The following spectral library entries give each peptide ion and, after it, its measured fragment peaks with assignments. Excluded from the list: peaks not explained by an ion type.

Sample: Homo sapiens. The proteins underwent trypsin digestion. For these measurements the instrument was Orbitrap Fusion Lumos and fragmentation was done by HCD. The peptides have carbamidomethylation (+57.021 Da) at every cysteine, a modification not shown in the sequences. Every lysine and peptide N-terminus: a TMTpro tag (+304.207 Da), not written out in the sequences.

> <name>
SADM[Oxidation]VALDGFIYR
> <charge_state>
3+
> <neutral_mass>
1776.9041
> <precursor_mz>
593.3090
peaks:
120.0809|52 = F immonium / 175.1189|164 = y1 / 263.0694|76 = internal DM[Oxidation] / 320.1240|67 = internal DGF / 321.1555|128 = y2-17 / 338.1823|93 = y2 / 392.2470|105 = b1 / 451.2664|67 = y3 / 463.2839|143 = b2 / 578.3112|840 = b3 /
598.3351|56 = y4 / 655.3562|727 = y5 / 661.3488|171 = b4-64 / 725.3462|1000 = b4 / 770.3828|470 = y6 / 824.4151|104 = b5 / 883.4667|547 = y7 / 895.4518|103 = b6 / 954.5040|376 = y8 / 1053.5712|67 = y9
Conf.: 99%

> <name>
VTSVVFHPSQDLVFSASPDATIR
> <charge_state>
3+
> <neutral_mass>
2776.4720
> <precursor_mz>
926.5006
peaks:
110.0713|397 = H immonium / 120.0808|251 = F immonium / 175.1187|184 = y1 / 235.1186|103 = internal HP / 305.2146|143 = tag ion / 404.2833|214 = b1 / 428.1772|208 = internal PSQD / 460.2881|306 = y4 / 537.8170|168 = b7^2+ / 592.3627|147 = b3 /
672.3663|109 = y6 / 691.4319|408 = b4 / 751.4025|466 = b11^2+ / 759.3999|177 = y7 / 790.5001|706 = b5 / 807.9449|291 = b12^2+ / 830.4368|104 = y8 / 857.4786|235 = b13^2+ / 909.5754|106 = a6 / 917.4675|280 = y9 /
937.5685|815 = b6 / 1046.6302|109 = a7 / 1064.5374|744 = y10 / 1074.6265|171 = b7 / 1163.6050|408 = y11 / 1276.6884|300 = y12 / 1391.7184|205 = y13 / 1519.7737|98 = y14 / 1606.8088|153 = y15 / 1703.8602|1000 = y16
Conf.: 99%

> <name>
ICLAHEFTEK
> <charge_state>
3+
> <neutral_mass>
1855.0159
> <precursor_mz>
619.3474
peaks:
110.0714|616 = H immonium / 120.0809|114 = F immonium / 267.1089|115 = internal HE / 305.2146|112 = tag ion / 418.2993|182 = b1 / 450.2587|438 = b5^2+ / 451.3207|360 = y1 / 514.7803|514 = b6^2+ / 547.7943|113 = y6^2+ / 562.3530|61 = y2-18 /
578.3302|264 = b2 / 580.3634|226 = y2 / 588.3149|101 = b7^2+ / 613.3438|132 = precursor-18^3+ / 629.8331|85 = b8-18^2+ / 681.4111|410 = y3 / 691.4142|357 = b3 / 734.4566|77 = a4 / 762.4510|1000 = b4 / 828.4793|458 = y4 /
957.5215|290 = y5 / 1094.5803|117 = y6
Conf.: 99%